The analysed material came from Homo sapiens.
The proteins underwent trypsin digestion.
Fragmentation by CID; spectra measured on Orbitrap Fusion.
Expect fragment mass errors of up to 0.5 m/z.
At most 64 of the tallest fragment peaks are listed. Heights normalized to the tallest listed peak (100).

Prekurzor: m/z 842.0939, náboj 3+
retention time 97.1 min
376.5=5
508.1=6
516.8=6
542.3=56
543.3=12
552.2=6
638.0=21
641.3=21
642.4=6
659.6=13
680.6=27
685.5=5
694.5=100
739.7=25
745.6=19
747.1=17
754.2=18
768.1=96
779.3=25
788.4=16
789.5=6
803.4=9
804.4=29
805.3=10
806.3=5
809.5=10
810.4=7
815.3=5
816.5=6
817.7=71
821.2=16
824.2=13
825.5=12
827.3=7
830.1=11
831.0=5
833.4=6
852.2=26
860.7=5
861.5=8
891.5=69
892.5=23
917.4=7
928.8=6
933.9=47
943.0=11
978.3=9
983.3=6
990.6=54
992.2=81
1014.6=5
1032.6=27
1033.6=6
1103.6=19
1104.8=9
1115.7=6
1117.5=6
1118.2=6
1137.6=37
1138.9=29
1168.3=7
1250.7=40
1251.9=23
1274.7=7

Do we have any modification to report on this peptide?
Yes: a TMT 6/10/11-plex tag on the N-terminus and acetylation on K4.

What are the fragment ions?
542.3: y_5 | 641.3: y_6 +V | 891.5: y_8 +SY | 990.6: y_9 +V | 1137.6: y_10 +F | 1274.7: y_11 +H | 638.0: y_11++ | 747.1: y_13++ +AF | 933.9: y_16++ +EED | 788.4: b_5 | 917.4: b_6 +E | 1032.6: b_7 +D | 516.8: b_7++ | 1103.6: b_8 +A | 1250.7: b_9 +F | 694.5: b_10++ +H | 768.1: b_11++ +F | 817.7: b_12++ +V | 992.2: b_15++ +SYV | 1014.6: b_7-H2O | 685.5: b_10-H2O++ | 852.2: b_13-H2O++ | 804.4: y_7 or y_14++ | 543.3: y_5 isotope | 789.5: b_5 isotope | 892.5: y_8 isotope | 1033.6: b_7 isotope

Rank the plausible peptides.
(+229.16)-TSAK(+42.01)EEDAFHFVSYVPVNGR
Estimated confidence: secure

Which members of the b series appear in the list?
b5, b6, b7, b8, b9, b10, b11, b12 and b15.

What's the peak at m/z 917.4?
What appears at m/z 917.4 is b_6, namely the first 6 residues (TSAKEE), charge 1+.